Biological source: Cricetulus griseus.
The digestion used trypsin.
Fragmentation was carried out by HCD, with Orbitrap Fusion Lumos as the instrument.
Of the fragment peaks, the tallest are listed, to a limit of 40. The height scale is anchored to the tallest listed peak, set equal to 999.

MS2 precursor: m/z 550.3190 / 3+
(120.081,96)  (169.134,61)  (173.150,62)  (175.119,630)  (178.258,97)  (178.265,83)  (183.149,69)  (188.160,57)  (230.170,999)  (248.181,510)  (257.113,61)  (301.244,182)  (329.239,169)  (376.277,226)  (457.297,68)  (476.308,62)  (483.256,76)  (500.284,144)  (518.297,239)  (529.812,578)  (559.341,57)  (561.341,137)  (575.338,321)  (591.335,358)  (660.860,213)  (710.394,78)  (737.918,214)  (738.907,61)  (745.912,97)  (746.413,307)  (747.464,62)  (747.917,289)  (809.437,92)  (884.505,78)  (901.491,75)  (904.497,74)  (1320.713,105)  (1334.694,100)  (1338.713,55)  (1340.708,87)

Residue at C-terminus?
Arginine, R.

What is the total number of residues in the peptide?
Residue count: 11.

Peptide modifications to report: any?
Yes, it bears a TMT 6/10/11-plex tag on the N-terminus, deamidation on N3 and a TMT 6/10/11-plex tag on K7.

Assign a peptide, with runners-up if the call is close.
[+229.1629]-VFN[+0.9840]GSGK[+229.1629]PIDR
Confidence: confident

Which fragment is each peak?
y1 (175.119) | y4 (500.284) | y8²⁺ (529.812) | y10 (1320.713) | y10²⁺ (660.860) | b1 (329.239) | b2 (476.308) | b3 (591.335) | b7²⁺ (575.338) | b10²⁺ (737.918) | y4-NH3 (483.256) | a1 (301.244) | int. GSGK[+229.1629] (559.341) | immonium F (120.081) | cleaved tag (230.170)

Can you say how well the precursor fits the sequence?
That is an error of +0.1 ppm, since the calculated m/z is 550.3189.

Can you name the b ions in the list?
b1, b2, b3, b7 and b10.